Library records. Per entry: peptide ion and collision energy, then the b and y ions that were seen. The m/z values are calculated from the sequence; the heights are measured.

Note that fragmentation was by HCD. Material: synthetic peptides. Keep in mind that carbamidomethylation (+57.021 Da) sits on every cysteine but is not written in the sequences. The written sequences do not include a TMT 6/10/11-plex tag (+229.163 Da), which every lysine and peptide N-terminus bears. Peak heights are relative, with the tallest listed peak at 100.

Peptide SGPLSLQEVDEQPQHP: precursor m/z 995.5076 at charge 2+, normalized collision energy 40
mz 116.0706 intens 7 "y1"
mz 253.1295 intens 45 "y2"
mz 317.2022 intens 26 "b1"
mz 374.2237 intens 37 "b2"
mz 381.1881 intens 17 "y3"
mz 471.2765 intens 7 "b3"
mz 478.2408 intens 21 "y4"
mz 584.3605 intens 58 "b4"
mz 671.3926 intens 100 "b5"
mz 784.4766 intens 67 "b6"
mz 912.5352 intens 45 "b7"
mz 1041.5778 intens 64 "b8"
mz 1140.6462 intens 14 "b9"
mz 1255.6731 intens 37 "b10"
mz 1384.7157 intens 24 "b11"
mz 1512.7743 intens 9 "b12"

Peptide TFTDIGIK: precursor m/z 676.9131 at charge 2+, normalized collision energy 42
mz 331.2179 intens 43 "b1"
mz 376.2757 intens 61 "y1"
mz 478.2863 intens 18 "b2"
mz 489.3598 intens 14 "y2"
mz 546.3813 intens 46 "y3"
mz 579.3340 intens 11 "b3"
mz 659.4653 intens 40 "y4"
mz 694.3609 intens 100 "b4"
mz 774.4922 intens 10 "y5"
mz 807.4450 intens 13 "b5"
mz 864.4664 intens 26 "b6"
mz 875.5400 intens 9 "y6"
mz 977.5505 intens 6 "b7"
mz 1022.6083 intens 7 "y7"

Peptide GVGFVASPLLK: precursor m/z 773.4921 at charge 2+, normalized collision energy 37
mz 287.1917 intens 38 "b1"
mz 376.2757 intens 85 "y1"
mz 386.2601 intens 40 "b2"
mz 443.2816 intens 35 "b3"
mz 489.3598 intens 43 "y2"
mz 590.3500 intens 81 "b4"
mz 602.4438 intens 5 "y3"
mz 630.3999 intens 1 "y10++"
mz 689.4184 intens 65 "b5"
mz 699.4966 intens 100 "y4"
mz 760.4555 intens 65 "b6"
mz 786.5287 intens 49 "y5"
mz 847.4875 intens 70 "b7"
mz 857.5658 intens 52 "y6"
mz 956.6342 intens 22 "y7"
mz 1057.6244 intens 23 "b9"
mz 1103.7026 intens 7 "y8"
mz 1160.7241 intens 23 "y9"
mz 1170.7084 intens 18 "b10"
mz 1259.7925 intens 6 "y10"

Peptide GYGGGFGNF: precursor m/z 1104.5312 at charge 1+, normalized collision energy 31
mz 280.1292 intens 2 "y2"
mz 287.1917 intens 41 "b1"
mz 337.1506 intens 2 "y3"
mz 450.2550 intens 67 "b2"
mz 484.2191 intens 2 "y4"
mz 507.2765 intens 46 "b3"
mz 564.2979 intens 47 "b4"
mz 621.3194 intens 75 "b5"
mz 655.2834 intens 3 "y7"
mz 768.3878 intens 69 "b6"
mz 818.3468 intens 5 "y8"
mz 825.4092 intens 53 "b7"
mz 939.4522 intens 100 "b8"

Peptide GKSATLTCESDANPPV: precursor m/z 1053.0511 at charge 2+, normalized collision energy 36
mz 215.1390 intens 66 "y2"
mz 287.1917 intens 3 "b1"
mz 312.1918 intens 100 "y3"
mz 644.4496 intens 3 "b2"
mz 703.8893 intens 17 "b9++"
mz 731.4816 intens 6 "b3"
mz 747.4053 intens 5 "b10++"
mz 802.5187 intens 6 "b4"
mz 804.9188 intens 64 "b11++"
mz 840.4374 intens 18 "b12++"
mz 897.4588 intens 24 "b13++"
mz 903.5664 intens 8 "b5"
mz 1016.6505 intens 8 "b6"
mz 1117.6981 intens 6 "b7"
mz 1608.8303 intens 9 "b11"
mz 1679.8674 intens 3 "b12"
mz 1793.9104 intens 6 "b13"

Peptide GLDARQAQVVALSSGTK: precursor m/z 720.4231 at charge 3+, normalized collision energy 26
mz 287.1917 intens 4 "b1"
mz 371.7241 intens 9 "b5++"
mz 376.2757 intens 19 "y1"
mz 400.2757 intens 5 "b2"
mz 435.7534 intens 4 "b6++"
mz 471.2719 intens 6 "b7++"
mz 477.3234 intens 11 "y2"
mz 515.3027 intens 79 "b3"
mz 534.3448 intens 26 "y3"
mz 535.3012 intens 32 "b8++"
mz 584.8354 intens 40 "b9++"
mz 586.3398 intens 5 "b4"
mz 621.3769 intens 35 "y4"
mz 634.3696 intens 46 "b10++"
mz 669.8882 intens 70 "b11++"
mz 708.4089 intens 63 "y5"
mz 709.4142 intens 16 "y12++"
mz 726.4302 intens 37 "b12++"
mz 742.4409 intens 2 "b5"
mz 769.9462 intens 18 "b13++"
mz 787.4648 intens 2 "y13++"
mz 813.4623 intens 5 "b14++"
mz 821.4930 intens 28 "y6"
mz 822.9833 intens 100 "y14++"
mz 841.9730 intens 5 "b15++"
mz 870.4995 intens 4 "b6"
mz 880.4968 intens 3 "y15++"
mz 892.5301 intens 43 "y7"
mz 937.0389 intens 2 "y16++"
mz 941.5366 intens 2 "b7"
mz 991.5985 intens 19 "y8"
mz 1069.5952 intens 5 "b8"
mz 1090.6670 intens 6 "y9"
mz 1168.6636 intens 6 "b9"
mz 1267.7321 intens 6 "b10"
mz 1289.7626 intens 2 "y11"
mz 1338.7692 intens 7 "b11"
mz 1417.8212 intens 2 "y12"
mz 1451.8531 intens 3 "b12"
mz 1538.8853 intens 2 "b13"
mz 1682.9387 intens 1 "b15"

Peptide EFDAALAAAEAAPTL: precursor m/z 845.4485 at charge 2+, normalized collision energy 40
mz 132.1019 intens 2 "y1"
mz 233.1496 intens 18 "y2"
mz 330.2024 intens 24 "y3"
mz 359.2128 intens 10 "b1"
mz 401.2395 intens 2 "y4"
mz 506.2812 intens 4 "b2"
mz 621.3082 intens 32 "b3"
mz 692.3453 intens 27 "b4"
mz 763.3824 intens 100 "b5"
mz 876.4664 intens 38 "b6"
mz 947.5035 intens 27 "b7"
mz 1018.5406 intens 13 "b8"
mz 1089.5778 intens 6 "b9"
mz 1218.6204 intens 5 "b10"
mz 1289.6575 intens 1 "b11"

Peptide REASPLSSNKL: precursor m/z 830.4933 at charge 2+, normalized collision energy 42
mz 386.2713 intens 100 "b1"
mz 489.3598 intens 61 "y2"
mz 515.3139 intens 40 "b2"
mz 586.3510 intens 33 "b3"
mz 603.4027 intens 36 "y3"
mz 673.3831 intens 22 "b4"
mz 690.4348 intens 37 "y4"
mz 764.9460 intens 29 "b10++"
mz 777.4668 intens 54 "y5"
mz 970.5519 intens 23 "b7"
mz 987.6036 intens 72 "y7"
mz 1074.6356 intens 45 "y8"
mz 1145.6727 intens 31 "y9"
mz 1171.6268 intens 42 "b9"
mz 1274.7153 intens 21 "y10"

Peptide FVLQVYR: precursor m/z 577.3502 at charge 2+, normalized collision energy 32
mz 175.1190 intens 91 "y1"
mz 338.1823 intens 7 "y2"
mz 377.2386 intens 42 "b1"
mz 476.3070 intens 32 "b2"
mz 565.3093 intens 6 "y4"
mz 589.3911 intens 34 "b3"
mz 678.3933 intens 24 "y5"
mz 717.4497 intens 100 "b4"
mz 777.4617 intens 48 "y6"
mz 816.5181 intens 81 "b5"
mz 979.5814 intens 29 "b6"

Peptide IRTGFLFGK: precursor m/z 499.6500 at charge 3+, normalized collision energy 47
mz 250.1813 intens 12 "b2++"
mz 300.7052 intens 3 "b3++"
mz 329.2159 intens 13 "b4++"
mz 343.2543 intens 26 "b1"
mz 376.2757 intens 25 "y1"
mz 402.7501 intens 14 "b5++"
mz 433.2972 intens 100 "y2"
mz 459.2921 intens 6 "b6++"
mz 499.3554 intens 5 "b2"
mz 532.8264 intens 2 "b7++"
mz 580.3656 intens 53 "y3"
mz 600.4031 intens 1 "b3"
mz 657.4245 intens 5 "b4"
mz 693.4497 intens 10 "y4"
mz 804.4929 intens 11 "b5"
mz 840.5181 intens 1 "y5"
mz 897.5396 intens 3 "y6"
mz 917.5770 intens 3 "b6"
mz 998.5872 intens 2 "y7"
mz 1121.6669 intens 1 "b8"

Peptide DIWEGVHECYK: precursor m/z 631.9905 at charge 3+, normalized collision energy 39
mz 345.1971 intens 32 "b1"
mz 376.2757 intens 42 "y1"
mz 458.2812 intens 36 "b2"
mz 483.2393 intens 38 "y5++"
mz 532.7734 intens 1 "y6++"
mz 533.7796 intens 18 "b7++"
mz 539.3391 intens 39 "y2"
mz 561.2842 intens 5 "y7++"
mz 598.3009 intens 11 "b8++"
mz 625.8055 intens 1 "y8++"
mz 644.3605 intens 28 "b3"
mz 678.3162 intens 4 "b9++"
mz 699.3697 intens 63 "y3"
mz 718.8452 intens 2 "y9++"
mz 773.4031 intens 28 "b4"
mz 775.3871 intens 2 "y10++"
mz 828.4123 intens 58 "y4"
mz 830.4246 intens 100 "b5"
mz 929.4930 intens 48 "b6"
mz 965.4712 intens 14 "y5"
mz 1066.5519 intens 2 "b7"
mz 1121.5610 intens 3 "y7"

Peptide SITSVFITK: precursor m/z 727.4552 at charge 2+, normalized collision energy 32
mz 317.2022 intens 60 "b1"
mz 376.2757 intens 73 "y1"
mz 430.2863 intens 85 "b2"
mz 477.3234 intens 72 "y2"
mz 531.3340 intens 41 "b3"
mz 590.4075 intens 43 "y3"
mz 618.3660 intens 44 "b4"
mz 717.4344 intens 65 "b5"
mz 737.4759 intens 100 "y4"
mz 836.5443 intens 24 "y5"
mz 864.5028 intens 63 "b6"
mz 923.5764 intens 46 "y6"
mz 977.5869 intens 38 "b7"
mz 1024.6240 intens 67 "y7"
mz 1078.6345 intens 18 "b8"
mz 1137.7081 intens 28 "y8"

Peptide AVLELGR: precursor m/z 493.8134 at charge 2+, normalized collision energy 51
mz 175.1190 intens 64 "y1"
mz 232.1404 intens 12 "y2"
mz 301.2073 intens 82 "b1"
mz 345.2245 intens 29 "y3"
mz 400.2757 intens 100 "b2"
mz 474.2671 intens 6 "y4"
mz 513.3598 intens 45 "b3"
mz 587.3511 intens 6 "y5"
mz 642.4024 intens 20 "b4"
mz 686.4196 intens 3 "y6"